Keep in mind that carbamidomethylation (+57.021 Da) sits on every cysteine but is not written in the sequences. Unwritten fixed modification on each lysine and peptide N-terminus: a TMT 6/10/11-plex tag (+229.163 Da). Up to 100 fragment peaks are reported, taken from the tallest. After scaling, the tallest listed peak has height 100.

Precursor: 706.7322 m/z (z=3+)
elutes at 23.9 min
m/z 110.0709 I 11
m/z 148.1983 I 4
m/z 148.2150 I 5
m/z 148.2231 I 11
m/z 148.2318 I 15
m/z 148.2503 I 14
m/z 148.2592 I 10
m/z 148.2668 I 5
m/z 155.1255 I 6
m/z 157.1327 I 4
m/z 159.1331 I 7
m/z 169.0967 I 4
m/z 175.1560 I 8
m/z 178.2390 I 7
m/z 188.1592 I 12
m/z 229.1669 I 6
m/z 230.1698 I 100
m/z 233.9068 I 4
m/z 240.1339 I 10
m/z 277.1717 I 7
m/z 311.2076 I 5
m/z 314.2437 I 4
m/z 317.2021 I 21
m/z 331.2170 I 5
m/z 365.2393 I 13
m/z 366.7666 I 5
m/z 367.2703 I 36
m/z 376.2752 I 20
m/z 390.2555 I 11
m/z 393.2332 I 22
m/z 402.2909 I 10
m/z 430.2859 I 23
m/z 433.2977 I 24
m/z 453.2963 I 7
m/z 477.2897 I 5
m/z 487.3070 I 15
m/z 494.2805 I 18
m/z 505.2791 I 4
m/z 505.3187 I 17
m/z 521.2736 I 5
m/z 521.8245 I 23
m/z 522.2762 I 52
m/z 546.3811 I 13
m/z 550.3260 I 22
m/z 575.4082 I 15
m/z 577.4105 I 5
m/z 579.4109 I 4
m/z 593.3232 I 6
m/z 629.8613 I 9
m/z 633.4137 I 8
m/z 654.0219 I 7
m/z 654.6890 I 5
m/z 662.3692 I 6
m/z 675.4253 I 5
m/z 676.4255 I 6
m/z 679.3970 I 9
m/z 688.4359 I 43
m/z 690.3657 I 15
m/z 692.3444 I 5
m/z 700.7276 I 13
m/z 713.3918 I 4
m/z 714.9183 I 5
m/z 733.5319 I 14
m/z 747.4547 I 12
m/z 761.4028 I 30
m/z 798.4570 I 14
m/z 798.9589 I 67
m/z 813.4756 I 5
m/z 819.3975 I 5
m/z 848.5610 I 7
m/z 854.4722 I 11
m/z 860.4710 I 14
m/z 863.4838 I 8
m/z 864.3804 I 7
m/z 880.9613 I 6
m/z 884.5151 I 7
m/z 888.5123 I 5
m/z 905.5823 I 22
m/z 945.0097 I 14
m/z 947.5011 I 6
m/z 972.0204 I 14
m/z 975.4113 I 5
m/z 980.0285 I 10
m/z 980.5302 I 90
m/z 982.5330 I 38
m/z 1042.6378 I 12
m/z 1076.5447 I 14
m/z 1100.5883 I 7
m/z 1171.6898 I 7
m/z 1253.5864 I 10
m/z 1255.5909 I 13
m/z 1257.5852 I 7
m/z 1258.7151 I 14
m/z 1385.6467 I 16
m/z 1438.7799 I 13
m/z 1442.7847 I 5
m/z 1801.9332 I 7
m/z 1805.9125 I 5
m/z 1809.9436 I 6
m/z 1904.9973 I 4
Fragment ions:
110.0709 imm H
230.1698 cleaved tag
240.1339 internal PAA
365.2393 a1+
367.2703 y2++
376.2752 y1+
393.2332 b1+
453.2963 y4++
494.2805 a2+
521.8245 y5++
522.2762 b2+
629.8613 y7++
662.3692 a4+
679.3970 y8++
690.3657 b4+
700.7276 p-H2O+++
714.9183 y9++
733.5319 y2+
761.4028 b5+
798.9589 y11++
848.5610 y3+
854.4722 y12-H2O++
860.4710 b6+
863.4838 y12++
905.5823 y4+
947.5011 b7+
1042.6378 y5+
1076.5447 b8+
1171.6898 y6+
1258.7151 y7+
1385.6467 b11+
Peptide matches:
* YEPAAVSEHGDKK: 0.99
PTMs: only the fixed ones; Formula: C86[13C]12H155N20[15N]3O28; Theoretical neutral mass: 2117.1726 Da; Mass error: +1.0 ppm; Intensity explained: 45%; Backbone bonds with an ion: 11 of 12; Protein: Sodium/potassium-transporting ATPase subunit alpha (ATP1A1, A0ABI8A2Q4); Taxon: Felis catus; Residues whose order the peaks leave open: P3-A4

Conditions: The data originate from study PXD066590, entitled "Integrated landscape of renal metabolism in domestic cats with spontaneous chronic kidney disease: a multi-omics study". The origin of the sample is Felis catus. Sample conditions: material: kidney medulla. The proteins were cleaved with trypsin. MS used: Orbitrap Fusion Lumos.